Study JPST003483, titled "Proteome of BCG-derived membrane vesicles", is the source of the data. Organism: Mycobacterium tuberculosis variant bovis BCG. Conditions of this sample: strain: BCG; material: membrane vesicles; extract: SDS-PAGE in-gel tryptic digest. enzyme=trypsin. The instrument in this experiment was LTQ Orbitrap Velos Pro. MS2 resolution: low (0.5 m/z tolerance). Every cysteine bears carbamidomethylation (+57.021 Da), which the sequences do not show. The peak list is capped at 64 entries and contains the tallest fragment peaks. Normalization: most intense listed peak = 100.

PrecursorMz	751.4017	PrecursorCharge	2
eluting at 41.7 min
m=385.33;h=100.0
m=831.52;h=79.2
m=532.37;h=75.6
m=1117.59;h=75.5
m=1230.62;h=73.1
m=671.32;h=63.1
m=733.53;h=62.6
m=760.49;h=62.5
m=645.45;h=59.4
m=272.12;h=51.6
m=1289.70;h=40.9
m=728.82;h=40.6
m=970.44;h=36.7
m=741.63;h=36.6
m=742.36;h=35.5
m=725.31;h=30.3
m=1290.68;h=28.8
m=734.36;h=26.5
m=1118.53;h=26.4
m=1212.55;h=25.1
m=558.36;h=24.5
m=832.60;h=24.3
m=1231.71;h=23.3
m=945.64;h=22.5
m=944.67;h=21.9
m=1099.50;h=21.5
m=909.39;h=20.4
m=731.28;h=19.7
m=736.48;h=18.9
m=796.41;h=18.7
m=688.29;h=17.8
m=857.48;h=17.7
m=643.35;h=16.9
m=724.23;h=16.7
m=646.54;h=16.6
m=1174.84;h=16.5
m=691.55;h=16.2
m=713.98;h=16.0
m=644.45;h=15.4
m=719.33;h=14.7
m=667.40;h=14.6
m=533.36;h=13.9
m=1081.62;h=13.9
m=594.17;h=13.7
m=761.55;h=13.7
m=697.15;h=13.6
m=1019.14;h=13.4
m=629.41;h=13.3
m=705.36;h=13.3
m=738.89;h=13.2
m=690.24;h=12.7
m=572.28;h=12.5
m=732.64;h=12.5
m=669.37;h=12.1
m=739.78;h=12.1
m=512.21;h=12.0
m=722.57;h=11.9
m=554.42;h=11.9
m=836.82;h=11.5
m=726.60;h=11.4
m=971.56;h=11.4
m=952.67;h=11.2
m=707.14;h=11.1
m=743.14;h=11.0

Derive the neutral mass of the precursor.
1500.789 Da [(m/z − 1.00728) × 2].

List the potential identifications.
1) LVDDDLADLFLPR, probability 99%

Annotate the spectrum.
272.12,y2
385.33,y3
532.37,y4
645.45,y5
760.49,y6
831.52,y7
944.67,y8
1289.70,y11
558.36,b5
671.32,b6
857.48,b8
970.44,b9
1117.59,b10
1230.62,b11
1099.50,b10-H2O
643.35,a6
533.36,y4 isotope
646.54,y5 isotope
761.55,y6 isotope
832.60,y7 isotope
971.56,b9 isotope
1118.53,b10 isotope
1231.71,b11 isotope
1290.68,y11 isotope

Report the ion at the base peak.
m/z 385.33 is identified as y3, representing the last 3 residues (LPR), charge 1+.

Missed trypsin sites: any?
No.

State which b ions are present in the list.
b5, b6, b8, b9, b10 and b11.